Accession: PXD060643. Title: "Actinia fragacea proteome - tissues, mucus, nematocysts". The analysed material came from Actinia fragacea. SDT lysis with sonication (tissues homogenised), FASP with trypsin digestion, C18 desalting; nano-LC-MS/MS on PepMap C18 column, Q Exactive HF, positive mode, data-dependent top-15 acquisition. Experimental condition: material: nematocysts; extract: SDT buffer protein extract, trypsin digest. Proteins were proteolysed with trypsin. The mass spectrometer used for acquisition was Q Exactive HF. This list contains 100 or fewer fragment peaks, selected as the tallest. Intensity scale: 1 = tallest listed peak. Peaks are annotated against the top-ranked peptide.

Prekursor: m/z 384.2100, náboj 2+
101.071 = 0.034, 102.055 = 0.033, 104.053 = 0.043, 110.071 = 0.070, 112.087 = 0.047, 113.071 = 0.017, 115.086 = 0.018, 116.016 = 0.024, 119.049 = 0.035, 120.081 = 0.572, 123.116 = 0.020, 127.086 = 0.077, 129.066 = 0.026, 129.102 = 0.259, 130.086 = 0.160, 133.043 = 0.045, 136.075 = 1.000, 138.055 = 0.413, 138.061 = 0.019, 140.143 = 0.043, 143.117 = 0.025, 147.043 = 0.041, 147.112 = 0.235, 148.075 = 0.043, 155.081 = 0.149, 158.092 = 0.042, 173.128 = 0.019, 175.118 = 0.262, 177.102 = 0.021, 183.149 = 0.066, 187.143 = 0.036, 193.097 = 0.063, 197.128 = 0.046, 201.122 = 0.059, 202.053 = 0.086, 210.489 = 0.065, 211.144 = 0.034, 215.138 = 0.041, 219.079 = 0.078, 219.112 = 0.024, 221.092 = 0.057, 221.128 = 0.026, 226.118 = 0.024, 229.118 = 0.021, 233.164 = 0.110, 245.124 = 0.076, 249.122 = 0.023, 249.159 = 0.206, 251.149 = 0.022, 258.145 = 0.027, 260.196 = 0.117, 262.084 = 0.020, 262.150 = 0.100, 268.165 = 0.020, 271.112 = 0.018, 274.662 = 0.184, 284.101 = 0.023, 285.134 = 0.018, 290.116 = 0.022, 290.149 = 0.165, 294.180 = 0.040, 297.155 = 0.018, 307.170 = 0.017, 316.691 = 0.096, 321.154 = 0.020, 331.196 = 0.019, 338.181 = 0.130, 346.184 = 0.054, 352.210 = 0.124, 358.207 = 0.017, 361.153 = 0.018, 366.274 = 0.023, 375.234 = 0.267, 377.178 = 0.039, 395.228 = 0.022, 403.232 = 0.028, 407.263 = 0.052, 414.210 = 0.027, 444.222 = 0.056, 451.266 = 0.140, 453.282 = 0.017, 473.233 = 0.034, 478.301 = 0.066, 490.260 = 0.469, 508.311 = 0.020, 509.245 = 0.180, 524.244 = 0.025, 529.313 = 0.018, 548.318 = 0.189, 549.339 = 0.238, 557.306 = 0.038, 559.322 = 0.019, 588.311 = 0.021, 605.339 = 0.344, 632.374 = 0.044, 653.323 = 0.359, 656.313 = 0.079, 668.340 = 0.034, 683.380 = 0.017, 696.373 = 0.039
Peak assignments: 147.112 [y1+] | 260.196 [y2+] | 407.263 [y3+] | 478.301 [y4+] | 549.339 [y5+] | 696.373 [y6+] | 219.079 [b2+] | 290.116 [b3+] | 361.153 [b4+] | 129.102 [y1-H2O+] | 130.086 [y1-NH3+] | 632.374 [y6-CH4SO+] | 155.081 [b2-CH4SO+] | 226.118 [b3-CH4SO+] | 297.155 [b4-CH4SO+] | 444.222 [b5-CH4SO+] | 557.306 [b6-CH4SO+] | 352.210 [precursor-CH4SO++] | 104.053 [M immonium] | 120.081 [F immonium]
Proposed peptide: AM[Oxidation]AAFLK
Match probability: 99%
Mods: oxidation on M2
Calculated monoisotopic mass: 766.4047 Da
Explained intensity: 26%
Bonds covered: 6 of 6
Source protein: 40S ribosomal protein S19-like (LOC116295567, A0A6P8HV75)
Residues: 18-24
Measured neutral mass: 766.405 Da
Order not shown by the fragments: none